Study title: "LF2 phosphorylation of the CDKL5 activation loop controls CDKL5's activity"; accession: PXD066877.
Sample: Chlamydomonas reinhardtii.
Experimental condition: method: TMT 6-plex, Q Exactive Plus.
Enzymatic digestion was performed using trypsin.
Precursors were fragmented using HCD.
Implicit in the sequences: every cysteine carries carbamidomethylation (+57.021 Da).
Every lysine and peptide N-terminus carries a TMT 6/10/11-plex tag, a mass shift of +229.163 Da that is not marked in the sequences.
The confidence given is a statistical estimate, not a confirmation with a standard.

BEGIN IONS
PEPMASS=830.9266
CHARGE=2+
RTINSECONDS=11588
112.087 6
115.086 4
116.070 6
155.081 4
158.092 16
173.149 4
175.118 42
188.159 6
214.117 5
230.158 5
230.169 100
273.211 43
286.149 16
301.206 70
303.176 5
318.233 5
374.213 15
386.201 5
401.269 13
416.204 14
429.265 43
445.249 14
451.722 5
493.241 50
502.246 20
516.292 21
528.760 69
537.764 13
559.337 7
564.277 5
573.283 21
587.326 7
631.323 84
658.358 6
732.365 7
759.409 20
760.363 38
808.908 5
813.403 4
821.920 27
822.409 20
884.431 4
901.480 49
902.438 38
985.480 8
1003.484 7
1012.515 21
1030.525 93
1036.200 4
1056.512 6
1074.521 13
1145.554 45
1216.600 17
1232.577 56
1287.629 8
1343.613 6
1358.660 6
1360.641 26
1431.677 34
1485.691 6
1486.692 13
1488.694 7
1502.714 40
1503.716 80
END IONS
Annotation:
175.118 → y1 +R
303.176 → y3 +AG
374.213 → y4 +A
445.249 → y5 +A
587.326 → y7 +AA
658.358 → y8 +A
759.409 → y9 +T
901.480 → y11 +AA
1030.525 → y12 +E
573.283 → y13^2+ +D
1232.577 → y14 +S
1360.641 → y15 +Q
301.206 → b1 +A
429.265 → b2 +Q
516.292 → b3 +S
631.323 → b4 +D
760.363 → b5 +E
902.438 → b7 +AA
1003.484 → b8 +T
1074.521 → b9 +A
1145.554 → b10 +A
1216.600 → b11 +A
1287.629 → b12 +A
1358.660 → b13 +A
158.092 → y1-17
286.149 → y3-17
1012.515 → y12-18
564.277 → y13-18^2+
1343.613 → y15-17
884.431 → b7-18
985.480 → b8-18
1056.512 → b9-18
273.211 → a1
401.269 → a2
732.365 → a5
821.920 → precursor-18^2+
822.409 → precursor-17^2+
214.117 → int(AAA)
112.087 → immonium R-17
230.169 → tag ion
Likeliest peptide: AQSDEAATAAAAAAGR (near certain, 99%)
Calculated mass: 1659.8379 Da | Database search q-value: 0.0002 | Protein match: Uncharacterized protein (CHLRE_18g749797v5, A0A2K3CNK3) | Measured neutral mass: 1659.839 Da | Order taken from the database: A14-G15